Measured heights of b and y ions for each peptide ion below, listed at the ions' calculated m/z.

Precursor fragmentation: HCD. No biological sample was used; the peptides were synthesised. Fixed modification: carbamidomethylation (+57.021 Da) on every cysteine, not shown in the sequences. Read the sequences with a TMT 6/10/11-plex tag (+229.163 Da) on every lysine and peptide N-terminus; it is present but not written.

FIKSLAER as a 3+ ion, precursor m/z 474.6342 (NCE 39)
934.613 (Intensität 1) b4
932.573 (Intensität 2) y6
624.392 (Intensität 54) b7 2+
575.315 (Intensität 12) y5
559.871 (Intensität 53) b6 2+
524.352 (Intensität 61) b5 2+
523.332 (Intensität 23) y7 2+
490.323 (Intensität 9) b2
488.283 (Intensität 4) y4
467.810 (Intensität 57) b4 2+
466.790 (Intensität 14) y6 2+
424.294 (Intensität 19) b3 2+
377.239 (Intensität 20) b1
375.199 (Intensität 8) y3
304.162 (Intensität 3) y2
175.119 (Intensität 100) y1

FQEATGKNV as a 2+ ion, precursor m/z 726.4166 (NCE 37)
1075.594 (Intensität 18) y8
947.536 (Intensität 26) y7
863.446 (Intensität 11) b6
818.493 (Intensität 41) y6
806.425 (Intensität 21) b5
747.456 (Intensität 43) y5
705.377 (Intensität 50) b4
667.877 (Intensität 10) b8 2+
646.409 (Intensität 46) y4
634.340 (Intensität 74) b3
610.856 (Intensität 15) b7 2+
589.387 (Intensität 17) y3
538.301 (Intensität 4) y8 2+
505.297 (Intensität 57) b2
377.239 (Intensität 100) b1

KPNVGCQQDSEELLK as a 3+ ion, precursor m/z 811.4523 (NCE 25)
1535.757 (Intensität 7) y11
1190.647 (Intensität 12) y8
1062.588 (Intensität 23) y7
1029.041 (Intensität 32) b14 2+
972.498 (Intensität 47) b13 2+
947.561 (Intensität 44) y6
923.464 (Intensität 40) y14 2+
915.956 (Intensität 48) b12 2+
860.529 (Intensität 12) y5
851.435 (Intensität 37) b11 2+
786.914 (Intensität 22) b10 2+
743.398 (Intensität 100) b9 2+
731.486 (Intensität 19) y4
685.884 (Intensität 49) b8 2+
621.855 (Intensität 26) b7 2+
602.444 (Intensität 22) y3
587.428 (Intensität 32) b1
489.360 (Intensität 38) y2
449.300 (Intensität 15) b4 2+
376.276 (Intensität 57) y1
294.218 (Intensität 12) b1 2+

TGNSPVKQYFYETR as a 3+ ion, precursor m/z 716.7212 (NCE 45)
1363.721 (Intensität 4) y8
1006.463 (Intensität 12) y7
987.522 (Intensität 4) b13 2+
878.404 (Intensität 15) y6
785.435 (Intensität 24) b6
780.425 (Intensität 6) y10 2+
717.411 (Intensität 15) b9 2+
715.341 (Intensität 17) y5
686.367 (Intensität 8) b5
635.880 (Intensität 31) b8 2+
589.314 (Intensität 47) b4
571.850 (Intensität 26) b7 2+
568.273 (Intensität 15) y4
502.282 (Intensität 46) b3
405.209 (Intensität 8) y3
388.239 (Intensität 19) b2
331.218 (Intensität 22) b1
276.167 (Intensität 53) y2
175.119 (Intensität 100) y1